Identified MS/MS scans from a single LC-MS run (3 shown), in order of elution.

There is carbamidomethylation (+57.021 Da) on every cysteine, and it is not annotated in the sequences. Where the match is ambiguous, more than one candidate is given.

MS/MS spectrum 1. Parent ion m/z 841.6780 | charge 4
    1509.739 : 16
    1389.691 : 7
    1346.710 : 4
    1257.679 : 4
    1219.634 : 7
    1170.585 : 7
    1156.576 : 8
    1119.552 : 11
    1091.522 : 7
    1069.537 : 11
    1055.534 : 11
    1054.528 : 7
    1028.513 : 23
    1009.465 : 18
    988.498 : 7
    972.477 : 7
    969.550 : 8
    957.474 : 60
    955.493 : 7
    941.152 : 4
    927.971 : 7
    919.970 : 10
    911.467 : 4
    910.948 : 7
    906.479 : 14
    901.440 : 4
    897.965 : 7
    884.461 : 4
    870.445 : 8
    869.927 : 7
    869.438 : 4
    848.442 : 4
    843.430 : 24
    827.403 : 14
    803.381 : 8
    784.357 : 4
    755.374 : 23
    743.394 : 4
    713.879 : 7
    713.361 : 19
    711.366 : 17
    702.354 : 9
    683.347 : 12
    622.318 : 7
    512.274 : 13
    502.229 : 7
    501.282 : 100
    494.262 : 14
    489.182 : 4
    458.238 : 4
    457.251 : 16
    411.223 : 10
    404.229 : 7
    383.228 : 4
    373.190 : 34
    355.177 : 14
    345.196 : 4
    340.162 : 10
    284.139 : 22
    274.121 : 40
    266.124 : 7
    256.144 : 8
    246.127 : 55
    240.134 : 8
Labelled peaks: 246.127 a2 | 256.144 internal-PW-CO | 266.124 internal-HQ | 274.121 b2 | 284.139 internal-PW | 340.162 internal-PQN | 345.196 a3 | 355.177 b3-H2O | 373.190 b3 | 404.229 y3 | 501.282 y4 | 502.229 b4 | 713.361 y6 | 755.374 y14^2 | 784.357 b7-H2O | 827.403 y7 | 869.438 b15-H2O^2 | 869.927 b15-NH3^2 | 901.440 b8 | 910.948 y17-NH3^2 | 927.971 b16^2 | 955.493 y8 | 972.477 b9 | 1069.537 y10 | 1119.552 b10 | 1170.585 y11 | 1509.739 y14
Peptide matches:
  CLVEKGDVAFVK[Carbamyl]HQTVPQNTGGKNPDPWAK - 0.90
Monoisotopic mass: 3362.6830 Da
Precursor mass error: -0.0 ppm
Share of listed intensity explained: 54%
Bonds covered: 14 of 29
Protein match: Serotransferrin (TF, P02787)
Protein's organism: Homo sapiens

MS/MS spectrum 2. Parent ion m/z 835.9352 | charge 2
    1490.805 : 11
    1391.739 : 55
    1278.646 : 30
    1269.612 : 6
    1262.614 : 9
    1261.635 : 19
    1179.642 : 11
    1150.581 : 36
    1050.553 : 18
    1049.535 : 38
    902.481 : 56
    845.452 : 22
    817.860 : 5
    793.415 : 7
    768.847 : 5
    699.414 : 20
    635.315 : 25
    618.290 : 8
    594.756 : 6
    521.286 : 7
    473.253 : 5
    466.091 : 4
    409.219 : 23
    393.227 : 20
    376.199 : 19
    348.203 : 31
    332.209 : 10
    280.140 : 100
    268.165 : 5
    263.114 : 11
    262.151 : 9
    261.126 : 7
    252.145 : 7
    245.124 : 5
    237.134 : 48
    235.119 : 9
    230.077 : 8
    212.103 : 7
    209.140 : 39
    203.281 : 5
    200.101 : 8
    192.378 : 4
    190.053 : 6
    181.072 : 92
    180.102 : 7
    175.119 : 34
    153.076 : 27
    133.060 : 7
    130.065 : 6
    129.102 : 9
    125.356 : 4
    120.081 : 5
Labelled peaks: 120.081 F immonium | 153.076 a1 | 175.119 y1 | 181.072 b1 | 245.124 y2-NH3 | 252.145 a2 | 262.151 y2 | 268.165 internal-GPI | 280.140 b2 | 393.227 b3 | 409.219 y3 | 521.286 b4 | 618.290 y5-NH3 | 635.315 y5 | 845.452 y7 | 902.481 y8 | 1049.535 y9 | 1150.581 y10 | 1278.646 y11 | 1391.739 y12 | 1490.805 y13
Peptide matches:
  [Carbamyl]-HVLQTFGPIPEFSR - 0.99
Monoisotopic mass: 1669.8576 Da
Precursor mass error: -1.1 ppm
Share of listed intensity explained: 63%
Bonds covered: 11 of 13
Protein match: Lambda-crystallin homolog (CRYL1, Q9Y2S2)
Protein's organism: Homo sapiens

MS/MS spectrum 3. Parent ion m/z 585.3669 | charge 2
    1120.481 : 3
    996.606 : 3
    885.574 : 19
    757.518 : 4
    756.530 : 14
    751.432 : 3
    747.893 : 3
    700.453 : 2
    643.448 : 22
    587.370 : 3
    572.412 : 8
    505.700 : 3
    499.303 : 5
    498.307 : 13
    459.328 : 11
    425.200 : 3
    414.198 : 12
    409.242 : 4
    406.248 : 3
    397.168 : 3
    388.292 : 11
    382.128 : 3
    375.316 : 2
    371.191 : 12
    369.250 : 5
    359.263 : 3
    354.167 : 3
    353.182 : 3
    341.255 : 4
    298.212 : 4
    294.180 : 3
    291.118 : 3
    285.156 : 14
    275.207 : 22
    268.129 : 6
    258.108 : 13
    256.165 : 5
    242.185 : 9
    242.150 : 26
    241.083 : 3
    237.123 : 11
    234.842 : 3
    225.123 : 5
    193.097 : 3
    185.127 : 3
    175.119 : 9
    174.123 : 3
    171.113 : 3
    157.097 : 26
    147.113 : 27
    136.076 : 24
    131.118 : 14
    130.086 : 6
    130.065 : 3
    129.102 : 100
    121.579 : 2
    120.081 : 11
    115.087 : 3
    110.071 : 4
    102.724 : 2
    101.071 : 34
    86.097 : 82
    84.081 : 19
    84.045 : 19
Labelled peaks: 84.045 E-H2O immonium | 84.081 K-NH3 immonium | 86.097 L/I immonium | 101.071 Q immonium | 129.102 a1 | 130.086 y1-NH3 | 147.113 y1 | 157.097 b1 | 185.127 internal-LA | 242.185 internal-LK | 256.165 internal-ALA | 258.108 internal-QE | 268.129 b2-NH3 | 275.207 y2 | 285.156 b2 | 298.212 internal-LAL | 353.182 internal-QEL-H2O | 369.250 internal-LALA | 371.191 internal-QEL | 388.292 y3 | 397.168 b3-NH3 | 414.198 b3 | 459.328 y4 | 572.412 y5 | 643.448 y6 | 756.530 y7 | 885.574 y8 | 996.606 y9-NH3
Peptide matches:
  [Carbamyl]-LQELALALKK - 0.99
Monoisotopic mass: 1168.7180 Da
Precursor mass error: +1.1 ppm
Share of listed intensity explained: 72%
Bonds covered: 9 of 9
Protein match: Transmembrane protein 120A (TMEM120A, Q9BXJ8)
Protein's organism: Homo sapiens

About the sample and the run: Biological source: Homo sapiens. Recorded for this sample: material: lung tissue; clinical group: lung squamous cell carcinoma tumor; method: label-free LC-MS/MS, Q Exactive, basic reversed-phase fractionation; fraction: bRPLC fraction 10. Digestion enzyme: trypsin. Tandem mass spectra were obtained by HCD.